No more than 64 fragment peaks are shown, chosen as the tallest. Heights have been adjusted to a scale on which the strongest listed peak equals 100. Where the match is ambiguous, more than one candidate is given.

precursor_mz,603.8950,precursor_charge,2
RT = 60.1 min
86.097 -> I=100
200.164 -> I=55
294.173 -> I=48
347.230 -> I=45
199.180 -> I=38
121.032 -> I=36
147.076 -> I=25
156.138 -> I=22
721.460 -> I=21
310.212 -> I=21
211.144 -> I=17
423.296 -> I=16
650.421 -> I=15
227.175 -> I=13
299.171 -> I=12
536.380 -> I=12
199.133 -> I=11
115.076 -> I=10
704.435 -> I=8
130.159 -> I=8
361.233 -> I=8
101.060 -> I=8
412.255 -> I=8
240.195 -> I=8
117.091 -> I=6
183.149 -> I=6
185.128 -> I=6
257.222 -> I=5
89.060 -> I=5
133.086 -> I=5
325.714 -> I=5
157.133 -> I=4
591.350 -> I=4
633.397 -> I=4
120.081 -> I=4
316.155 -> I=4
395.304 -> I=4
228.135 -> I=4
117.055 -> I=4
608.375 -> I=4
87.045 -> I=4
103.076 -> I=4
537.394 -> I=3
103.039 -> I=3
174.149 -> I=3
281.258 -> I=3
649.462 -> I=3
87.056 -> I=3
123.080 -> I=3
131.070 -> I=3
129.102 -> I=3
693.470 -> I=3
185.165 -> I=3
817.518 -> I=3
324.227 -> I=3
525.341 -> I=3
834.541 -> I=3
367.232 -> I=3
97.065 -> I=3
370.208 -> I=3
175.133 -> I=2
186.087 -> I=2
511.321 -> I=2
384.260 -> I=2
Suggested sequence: LIPLVILNALAG
Probability: 40%
Precursor neutral mass: 1205.775 Da
Annotation: 86.097: Imm-L/I; 87.056: Imm-N; 147.076: y2; 199.180: a2; 227.175: b2; 299.171: int(LNA); 310.212: int(PLV); 324.227: b3; 370.208: int(NALA); 412.255: int(ILNA); 423.296: int(IPLV); 536.380: b5; 649.462: b6; 650.421: int(PLVILN)

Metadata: The peptides result from digestion with trypsin. Run on Q Exactive.